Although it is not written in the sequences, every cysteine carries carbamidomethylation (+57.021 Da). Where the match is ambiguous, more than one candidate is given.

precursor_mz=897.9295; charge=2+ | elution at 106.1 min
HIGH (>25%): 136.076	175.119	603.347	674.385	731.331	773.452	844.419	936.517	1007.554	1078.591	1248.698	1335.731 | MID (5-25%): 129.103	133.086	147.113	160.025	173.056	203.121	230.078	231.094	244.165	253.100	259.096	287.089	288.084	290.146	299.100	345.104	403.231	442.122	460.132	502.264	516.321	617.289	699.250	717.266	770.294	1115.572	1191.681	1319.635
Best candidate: DGGN[Deamidated]DSGLAAYVASLIDR
Match probability: 99%
Mods: deamidation on N4
Chemical formula: C75H119N21O30
Theoretical neutral mass: 1793.8432 Da
Precursor error: +0.7 ppm
Share of listed intensity explained: 69%
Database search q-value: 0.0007
Taxon: Ectocarpus siliculosus
Observed mass: 1793.844 Da
Order not shown by the fragments: D1-G2, S14-L15
Interpreted peaks: y10 (1078.59); y9 (1007.55); y8 (936.52); y6 (674.39); y1 (175.12); y7 (773.45); immonium Y (136.08); y12 (1248.70); y13 (1335.73); y5 (603.35); b5 (460.13); b3 (230.08); y11 (1191.68); y2 (290.15); y3 (403.23); internal GN[Deamidated]D (288.08); b4 (345.10); b8 (717.27); b2 (173.06); b5-H2O (442.12); b9-H2O (770.29)

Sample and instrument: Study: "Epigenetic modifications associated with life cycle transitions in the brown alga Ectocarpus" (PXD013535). Taxonomy: Ectocarpus siliculosus. Experimental condition: strain: Ec32; material: histones from isolated nuclei; extract: acid-extracted histones, SDS-PAGE gel band, protease digest. Cleavage enzyme: trypsin. Instrument = Q Exactive HF-X; fragmentation = HCD.